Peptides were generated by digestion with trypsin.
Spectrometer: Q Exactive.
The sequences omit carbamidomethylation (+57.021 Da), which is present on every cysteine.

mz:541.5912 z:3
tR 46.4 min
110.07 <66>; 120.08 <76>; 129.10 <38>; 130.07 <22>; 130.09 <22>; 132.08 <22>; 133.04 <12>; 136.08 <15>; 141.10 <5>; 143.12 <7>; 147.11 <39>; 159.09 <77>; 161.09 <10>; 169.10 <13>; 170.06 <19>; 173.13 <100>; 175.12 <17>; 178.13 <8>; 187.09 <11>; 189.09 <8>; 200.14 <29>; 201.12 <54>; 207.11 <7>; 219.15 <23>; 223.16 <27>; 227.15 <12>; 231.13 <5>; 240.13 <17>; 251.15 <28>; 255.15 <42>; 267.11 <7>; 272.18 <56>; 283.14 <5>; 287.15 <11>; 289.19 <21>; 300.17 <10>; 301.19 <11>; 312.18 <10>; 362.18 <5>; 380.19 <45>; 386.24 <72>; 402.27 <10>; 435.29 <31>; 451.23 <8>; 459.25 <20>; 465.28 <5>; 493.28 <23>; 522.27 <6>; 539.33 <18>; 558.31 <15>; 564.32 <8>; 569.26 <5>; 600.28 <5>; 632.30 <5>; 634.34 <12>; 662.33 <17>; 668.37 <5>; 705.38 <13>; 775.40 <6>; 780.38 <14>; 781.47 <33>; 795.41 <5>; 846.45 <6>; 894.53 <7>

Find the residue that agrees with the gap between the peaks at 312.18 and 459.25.
That is a gap of 147.07, so it matches phenylalanine (F) (residue mass 147.07).

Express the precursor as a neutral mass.
The value is 1621.752 Da, the product of (m/z − 1.00728) and 3.

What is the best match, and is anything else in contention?
1) HISFDTGCFVFHR | near certain

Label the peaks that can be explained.
* 175.12 = y1+
* 312.18 = y2+
* 459.25 = y3+
* 558.31 = y4+
* 705.38 = y5+
* 251.15 = b2+
* 600.28 = b5+
* 223.16 = a2+
* 110.07 = immonium H
* 120.08 = immonium F
* 133.04 = immonium C(cam)
Probable co-eluting peptide: WLLEHIAAK/2 at m/z 540.82, with y1+ 147.11, y3+ 289.19, b2+ 300.17, y4+ 402.27, y5+ 539.33, y6+ 668.37